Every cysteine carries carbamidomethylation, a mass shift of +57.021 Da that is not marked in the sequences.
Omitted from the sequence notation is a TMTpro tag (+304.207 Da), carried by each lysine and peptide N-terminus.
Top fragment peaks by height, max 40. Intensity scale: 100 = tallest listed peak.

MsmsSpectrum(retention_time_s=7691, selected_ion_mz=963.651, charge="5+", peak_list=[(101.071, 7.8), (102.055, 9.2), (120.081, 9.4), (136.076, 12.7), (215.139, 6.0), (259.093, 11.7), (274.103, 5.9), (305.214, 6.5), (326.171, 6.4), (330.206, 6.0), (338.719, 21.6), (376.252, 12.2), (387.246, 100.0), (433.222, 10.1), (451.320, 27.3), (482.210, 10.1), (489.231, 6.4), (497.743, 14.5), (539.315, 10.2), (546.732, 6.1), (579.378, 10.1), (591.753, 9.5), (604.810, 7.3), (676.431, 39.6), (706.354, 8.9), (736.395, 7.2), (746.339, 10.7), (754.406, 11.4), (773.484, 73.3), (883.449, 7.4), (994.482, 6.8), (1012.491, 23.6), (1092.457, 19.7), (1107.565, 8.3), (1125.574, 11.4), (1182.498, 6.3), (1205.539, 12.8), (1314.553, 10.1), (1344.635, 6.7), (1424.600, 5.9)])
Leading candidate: AYS(ph)QEEITQGFEETGDTLYAPY(ph)STHFQLQNQPPQK
Confidence: toss-up
Other possibilities: AYS(ph)QEEITQGFEETGDTLY(ph)APYSTHFQLQNQPPQK (long shot)
Ions assigned (first sequence): 387.246 -> y4^2, 773.484 -> y4, 676.431 -> y3, 451.320 -> y1, 338.719 -> y3^2, 1092.457 -> b6, 1205.539 -> b7, 136.076 -> immonium Y, 376.252 -> b1, 259.093 -> int EE, 539.315 -> b2, 579.378 -> y2, 120.081 -> immonium F, 102.055 -> immonium E, 1107.565 -> b7-H3PO4, 101.071 -> immonium Q, 736.395 -> b4-H3PO4, 994.482 -> b6-H3PO4, 305.214 -> whole tag, 330.206 -> y3-NH3^2, 215.139 -> int IT, 274.103 -> int TGD

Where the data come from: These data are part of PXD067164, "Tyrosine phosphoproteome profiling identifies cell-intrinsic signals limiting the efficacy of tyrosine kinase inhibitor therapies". The sample under study is from Homo sapiens. Urea lysis, reduction/alkylation, trypsin digestion, C18 desalting, TMTpro labelling and pooling, anti-phosphotyrosine (4G10, PT-66) immunoprecipitation plus Fe-NTA enrichment; 140-min C18 nanoLC gradient, DDA on Orbitrap Exploris 480. Conditions of this sample: material: cultured cancer cells; medium: RPMI-1640 with 10% FBS; extract: phosphotyrosine peptide immunoprecipitation then Fe-NTA enrichment. Peptides were generated by digestion with trypsin. Acquired on Orbitrap Exploris 480 with HCD.